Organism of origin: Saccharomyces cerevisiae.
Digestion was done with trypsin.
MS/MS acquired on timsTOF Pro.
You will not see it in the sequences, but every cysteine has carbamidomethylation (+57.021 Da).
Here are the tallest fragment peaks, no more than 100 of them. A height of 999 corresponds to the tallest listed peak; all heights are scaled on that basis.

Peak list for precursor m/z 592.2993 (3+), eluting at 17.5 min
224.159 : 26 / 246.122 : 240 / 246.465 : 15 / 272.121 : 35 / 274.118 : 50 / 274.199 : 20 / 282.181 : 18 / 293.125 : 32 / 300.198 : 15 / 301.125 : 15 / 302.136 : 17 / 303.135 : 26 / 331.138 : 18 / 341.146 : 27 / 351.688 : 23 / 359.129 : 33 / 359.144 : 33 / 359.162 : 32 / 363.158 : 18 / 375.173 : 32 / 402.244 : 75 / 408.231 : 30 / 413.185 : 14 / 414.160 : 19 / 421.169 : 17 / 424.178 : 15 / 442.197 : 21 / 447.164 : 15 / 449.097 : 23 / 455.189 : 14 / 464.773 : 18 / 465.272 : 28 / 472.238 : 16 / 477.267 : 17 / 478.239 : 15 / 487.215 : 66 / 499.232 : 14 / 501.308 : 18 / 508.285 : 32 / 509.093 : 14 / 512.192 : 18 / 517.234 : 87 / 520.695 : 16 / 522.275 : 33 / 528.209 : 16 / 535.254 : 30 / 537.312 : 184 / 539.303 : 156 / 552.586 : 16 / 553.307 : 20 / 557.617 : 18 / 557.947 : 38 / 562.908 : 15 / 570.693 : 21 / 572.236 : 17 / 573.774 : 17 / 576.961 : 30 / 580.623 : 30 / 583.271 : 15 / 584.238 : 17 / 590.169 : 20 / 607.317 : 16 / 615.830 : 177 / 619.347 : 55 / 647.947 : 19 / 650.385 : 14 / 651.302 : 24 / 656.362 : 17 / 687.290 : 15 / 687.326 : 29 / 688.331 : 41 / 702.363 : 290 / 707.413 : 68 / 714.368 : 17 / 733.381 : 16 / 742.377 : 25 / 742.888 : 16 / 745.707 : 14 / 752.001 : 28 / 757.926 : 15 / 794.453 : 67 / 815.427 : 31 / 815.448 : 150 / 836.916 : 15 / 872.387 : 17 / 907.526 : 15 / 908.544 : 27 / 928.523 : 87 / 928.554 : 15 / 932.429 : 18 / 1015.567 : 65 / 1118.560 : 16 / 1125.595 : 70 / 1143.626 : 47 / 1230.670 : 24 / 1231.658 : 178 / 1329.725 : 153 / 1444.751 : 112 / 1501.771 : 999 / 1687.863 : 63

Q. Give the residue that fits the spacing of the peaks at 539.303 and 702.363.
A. Subtraction gives 163.060, which matches the residue mass of tyrosine (Y) (163.063).

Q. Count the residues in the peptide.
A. Number of residues: 15.

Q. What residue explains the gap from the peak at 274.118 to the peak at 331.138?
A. Taking the difference yields 57.020, in agreement with glycine (G), residue mass 57.021.

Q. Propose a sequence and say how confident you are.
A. SWGDVSQSLIYHQVR (confidence 99%)

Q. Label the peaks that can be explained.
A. 246.122 [a2]; 272.121 [int(GDV)]; 274.118 [b2]; 302.136 [int(DVS)]; 331.138 [b3]; 351.688 [y5++]; 402.244 [y3]; 408.231 [y6++]; 464.773 [y7++]; 477.267 [int(SLIY)]; 508.285 [y8++]; 522.275 [y4-NH3]; 539.303 [y4]; 607.317 [y10-NH3++]; 615.830 [y10++]; 656.362 [y11-H2O++]; 687.326 [b12++]; 702.363 [y5]; 714.368 [y12-NH3++]; 742.377 [y13-H2O++]; 742.888 [y13-NH3++]; 815.448 [y6]; 928.523 [y7]; 1015.567 [y8]; 1125.595 [y9-H2O]; 1143.626 [y9]; 1230.670 [y10]; 1329.725 [y11]; 1444.751 [y12]; 1501.771 [y13]; 1687.863 [y14]

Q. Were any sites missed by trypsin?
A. No.

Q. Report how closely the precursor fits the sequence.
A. With a calculated m/z of 592.3006, the error comes to -2.1 ppm.

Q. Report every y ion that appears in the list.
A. y3, y4, y5, y6, y7, y8, y9, y10, y11, y12, y13 and y14.